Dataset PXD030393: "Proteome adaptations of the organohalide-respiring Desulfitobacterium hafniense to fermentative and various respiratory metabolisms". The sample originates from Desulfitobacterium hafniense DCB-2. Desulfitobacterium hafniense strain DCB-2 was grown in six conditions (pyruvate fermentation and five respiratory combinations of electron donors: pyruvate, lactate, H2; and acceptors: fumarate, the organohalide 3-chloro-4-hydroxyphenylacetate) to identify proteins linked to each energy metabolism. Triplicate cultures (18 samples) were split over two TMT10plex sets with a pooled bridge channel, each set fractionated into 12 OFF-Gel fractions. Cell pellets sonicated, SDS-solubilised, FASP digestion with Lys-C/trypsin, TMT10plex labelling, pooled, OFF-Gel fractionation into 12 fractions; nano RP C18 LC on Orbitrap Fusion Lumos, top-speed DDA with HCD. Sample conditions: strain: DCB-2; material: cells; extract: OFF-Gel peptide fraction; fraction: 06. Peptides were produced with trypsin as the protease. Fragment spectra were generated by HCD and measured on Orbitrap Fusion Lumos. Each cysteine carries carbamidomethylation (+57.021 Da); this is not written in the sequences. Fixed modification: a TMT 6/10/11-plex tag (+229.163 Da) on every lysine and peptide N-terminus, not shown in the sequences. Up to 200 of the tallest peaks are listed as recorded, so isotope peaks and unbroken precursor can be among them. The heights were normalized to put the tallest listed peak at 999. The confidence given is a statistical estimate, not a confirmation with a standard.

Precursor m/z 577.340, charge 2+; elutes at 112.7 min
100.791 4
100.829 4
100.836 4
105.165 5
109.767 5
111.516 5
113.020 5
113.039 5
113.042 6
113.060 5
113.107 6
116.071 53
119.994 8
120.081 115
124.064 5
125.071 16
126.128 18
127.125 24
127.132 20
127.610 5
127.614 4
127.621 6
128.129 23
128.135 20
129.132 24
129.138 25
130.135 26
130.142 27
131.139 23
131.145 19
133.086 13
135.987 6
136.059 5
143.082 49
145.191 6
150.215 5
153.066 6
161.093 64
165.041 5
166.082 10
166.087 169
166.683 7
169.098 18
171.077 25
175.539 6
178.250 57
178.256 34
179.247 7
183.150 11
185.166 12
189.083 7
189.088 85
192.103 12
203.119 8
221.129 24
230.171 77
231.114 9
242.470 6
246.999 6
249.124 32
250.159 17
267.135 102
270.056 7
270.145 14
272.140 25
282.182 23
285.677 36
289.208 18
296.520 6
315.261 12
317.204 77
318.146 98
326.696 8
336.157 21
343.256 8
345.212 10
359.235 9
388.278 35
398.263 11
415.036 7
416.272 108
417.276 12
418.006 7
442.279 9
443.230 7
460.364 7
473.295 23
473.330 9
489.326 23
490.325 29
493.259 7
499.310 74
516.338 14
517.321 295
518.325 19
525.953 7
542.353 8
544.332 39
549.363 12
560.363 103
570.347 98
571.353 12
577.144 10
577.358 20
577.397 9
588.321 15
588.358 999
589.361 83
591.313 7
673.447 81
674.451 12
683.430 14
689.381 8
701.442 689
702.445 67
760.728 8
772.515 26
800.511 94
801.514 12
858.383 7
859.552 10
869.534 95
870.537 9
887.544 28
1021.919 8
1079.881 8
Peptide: SVTALVSTF
Certainty: very strong, 99%
Other possibilities: none in contention
PTMs: only the fixed ones; Molecular formula: C50[13C]4H89N10[15N]O16; Theoretical neutral mass: 1152.6593 Da; Organism: Desulfitobacterium hafniense; Termini: one end was not made by the enzyme; Order taken from the database: none
Explained peaks:
- y1 +F, 166.087
- y2 +T, 267.135
- b1 +S, 317.204
- b2 +V, 416.272
- b3 +T, 517.321
- b4 +A, 588.358
- b5 +L, 701.442
- b6 +V, 800.511
- b7 +S, 887.544
- y2-H2O, 249.124
- y3-H2O, 336.157
- b2-H2O, 398.263
- b3-H2O, 499.310
- b4-H2O, 570.347
- b5-H2O, 683.430
- b7-H2O, 869.534
- a1, 289.208
- a2, 388.278
- a3, 489.326
- a4, 560.363
- a5, 673.447
- a6, 772.515
- a7, 859.552
- internal-ST-CO, 161.093
- internal-ST-H2O, 171.077
- internal-ST, 189.088
- imm F, 120.081
- intact tag, 230.171
- reporter, 126.128
- reporter, 127.125
- reporter, 127.132
- reporter, 128.129
- reporter, 128.135
- reporter, 129.132
- reporter, 129.138
- reporter, 130.135
- reporter, 130.142
- reporter, 131.139
- reporter, 131.145
- b2 isotope, 417.276
- b3 isotope, 518.325
- b4-H2O isotope, 571.353
- b4 isotope, 589.361
- a5 isotope, 674.451
- b5 isotope, 702.445
- b6 isotope, 801.514
- b7-H2O isotope, 870.537